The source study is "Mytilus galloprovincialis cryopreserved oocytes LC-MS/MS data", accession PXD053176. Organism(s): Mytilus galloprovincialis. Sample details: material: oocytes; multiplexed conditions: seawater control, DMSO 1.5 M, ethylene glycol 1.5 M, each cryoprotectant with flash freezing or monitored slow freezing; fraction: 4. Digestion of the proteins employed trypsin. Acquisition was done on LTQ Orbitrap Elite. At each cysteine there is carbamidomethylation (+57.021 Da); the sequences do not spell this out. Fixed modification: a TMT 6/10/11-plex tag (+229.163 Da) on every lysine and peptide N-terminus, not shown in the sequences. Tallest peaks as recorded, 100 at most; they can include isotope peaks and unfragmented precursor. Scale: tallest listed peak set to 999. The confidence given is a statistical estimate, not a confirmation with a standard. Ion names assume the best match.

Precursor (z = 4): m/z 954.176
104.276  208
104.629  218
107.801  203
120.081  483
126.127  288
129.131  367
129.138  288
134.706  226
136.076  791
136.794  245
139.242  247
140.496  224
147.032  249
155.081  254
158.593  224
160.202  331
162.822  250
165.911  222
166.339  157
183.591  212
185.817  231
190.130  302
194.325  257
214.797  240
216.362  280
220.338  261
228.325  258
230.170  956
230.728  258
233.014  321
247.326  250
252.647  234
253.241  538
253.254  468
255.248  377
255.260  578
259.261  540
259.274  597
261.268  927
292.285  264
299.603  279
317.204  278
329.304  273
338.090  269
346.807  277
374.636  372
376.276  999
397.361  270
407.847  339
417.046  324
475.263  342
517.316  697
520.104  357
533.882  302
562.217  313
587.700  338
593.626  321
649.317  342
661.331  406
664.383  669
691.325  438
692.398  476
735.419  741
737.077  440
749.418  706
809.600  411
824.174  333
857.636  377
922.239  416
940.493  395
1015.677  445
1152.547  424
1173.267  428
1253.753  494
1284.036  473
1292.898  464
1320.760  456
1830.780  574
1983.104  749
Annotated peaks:
m/z 376.276: y1
m/z 692.398: y4
m/z 749.418: y5
m/z 317.204: b1
m/z 517.316: b3
m/z 664.383: b4
m/z 735.419: b5
m/z 120.081: imm(F)
m/z 136.076: imm(Y)
m/z 230.170: intact tag
m/z 126.127: tag reporter
m/z 129.131: tag reporter
m/z 129.138: tag reporter
Potential peptides:
- STVFAGSTDYNDCIFSCDPGYEDSFGGCVK | 0.60
Measured neutral mass: 3812.675 Da